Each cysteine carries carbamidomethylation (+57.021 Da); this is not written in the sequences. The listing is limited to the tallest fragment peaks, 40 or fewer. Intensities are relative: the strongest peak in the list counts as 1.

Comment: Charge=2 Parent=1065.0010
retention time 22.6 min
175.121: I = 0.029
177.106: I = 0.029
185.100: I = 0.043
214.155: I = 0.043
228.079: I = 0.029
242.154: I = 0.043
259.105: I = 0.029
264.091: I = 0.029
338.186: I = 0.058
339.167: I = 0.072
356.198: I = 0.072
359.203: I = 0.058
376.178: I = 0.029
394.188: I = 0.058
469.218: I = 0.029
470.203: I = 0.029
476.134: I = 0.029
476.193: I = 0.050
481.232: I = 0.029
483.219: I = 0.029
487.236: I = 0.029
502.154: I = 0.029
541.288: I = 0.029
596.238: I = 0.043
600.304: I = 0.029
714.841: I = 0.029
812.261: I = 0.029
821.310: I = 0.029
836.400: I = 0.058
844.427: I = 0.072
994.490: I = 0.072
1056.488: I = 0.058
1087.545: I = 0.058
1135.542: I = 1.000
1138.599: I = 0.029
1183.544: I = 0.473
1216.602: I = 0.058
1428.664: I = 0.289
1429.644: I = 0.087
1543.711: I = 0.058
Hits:
1. QLNMVDPDEKDSNGNLPSR	99%
Formula: C86H141N27O34S | Theoretical neutral mass: 2127.9855 Da | Share of listed intensity explained: 33% | Bond coverage: 10 of 18 | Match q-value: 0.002 | Observed mass: 2127.987 Da
Ion assignments:
175.121 → y1
214.155 → a2
242.154 → b2
259.105 → int(SNG)
338.186 → b3-H2O
339.167 → b3-NH3
356.198 → b3
359.203 → y3
469.218 → b4-H2O
470.203 → b4-NH3
487.236 → b4
714.841 → y13++
844.427 → y8
1056.488 → precursor-NH3++
1087.545 → y10
1216.602 → y11
1428.664 → y13
1543.711 → y14

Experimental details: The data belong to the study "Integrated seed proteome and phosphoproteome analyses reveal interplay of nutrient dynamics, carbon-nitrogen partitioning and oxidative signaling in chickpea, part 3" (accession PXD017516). Taxonomy: Cicer arietinum. Recorded for this sample: material: seed; extract: TiO2 phosphopeptide enrichment. Digested with trypsin. Recorded on TripleTOF 6600.